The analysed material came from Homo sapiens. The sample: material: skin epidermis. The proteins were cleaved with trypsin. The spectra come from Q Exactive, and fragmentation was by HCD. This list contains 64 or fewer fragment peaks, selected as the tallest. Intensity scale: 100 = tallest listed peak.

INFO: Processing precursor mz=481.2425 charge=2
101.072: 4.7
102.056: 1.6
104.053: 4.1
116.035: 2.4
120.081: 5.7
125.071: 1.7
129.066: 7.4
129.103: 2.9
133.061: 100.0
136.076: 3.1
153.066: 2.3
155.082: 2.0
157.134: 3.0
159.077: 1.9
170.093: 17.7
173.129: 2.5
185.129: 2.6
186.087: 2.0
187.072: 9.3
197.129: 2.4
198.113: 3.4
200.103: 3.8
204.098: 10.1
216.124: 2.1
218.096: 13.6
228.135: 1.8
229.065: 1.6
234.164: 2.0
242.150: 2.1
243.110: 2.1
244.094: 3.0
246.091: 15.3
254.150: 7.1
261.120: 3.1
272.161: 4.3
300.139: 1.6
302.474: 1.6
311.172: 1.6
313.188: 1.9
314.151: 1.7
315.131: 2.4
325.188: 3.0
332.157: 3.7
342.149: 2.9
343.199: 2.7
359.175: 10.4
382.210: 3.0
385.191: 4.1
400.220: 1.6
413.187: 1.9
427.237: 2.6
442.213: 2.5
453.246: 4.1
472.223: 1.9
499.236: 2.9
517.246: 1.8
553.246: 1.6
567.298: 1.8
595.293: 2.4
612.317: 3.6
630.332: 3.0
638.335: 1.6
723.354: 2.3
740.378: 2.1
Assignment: NMLGTLAGAN
P(correct): 0.99
Other possibilities: none
Modified residues: none; Cleavages seen: 7 of 9; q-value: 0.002; Protein's organism: Homo sapiens; Termini: one end was not made by the enzyme
Peak identities:
  133.061 y(1)
  204.098 y(2)
  261.120 y(3)
  332.157 y(4)
  246.091 b(2)
  359.175 b(3)
  517.246 b(5)
  630.332 b(6)
  116.035 y(1)-NH3
  186.087 y(2)-H2O
  187.072 y(2)-NH3
  243.110 y(3)-H2O
  244.094 y(3)-NH3
  315.131 y(4)-NH3
  229.065 b(2)-NH3
  342.149 b(3)-NH3
  499.236 b(5)-H2O
  612.317 b(6)-H2O
  740.378 b(8)-H2O
  218.096 a(2)
  101.072 AG-CO internal
  129.066 AG internal
  157.134 LA-CO internal
  159.077 GT internal
  185.129 LA internal
  200.103 AGA internal
  242.150 LAG internal
  254.150 LGT-H2O internal
  272.161 LGT internal
  313.188 LAGA internal
  343.199 GTLA internal
  104.053 imm M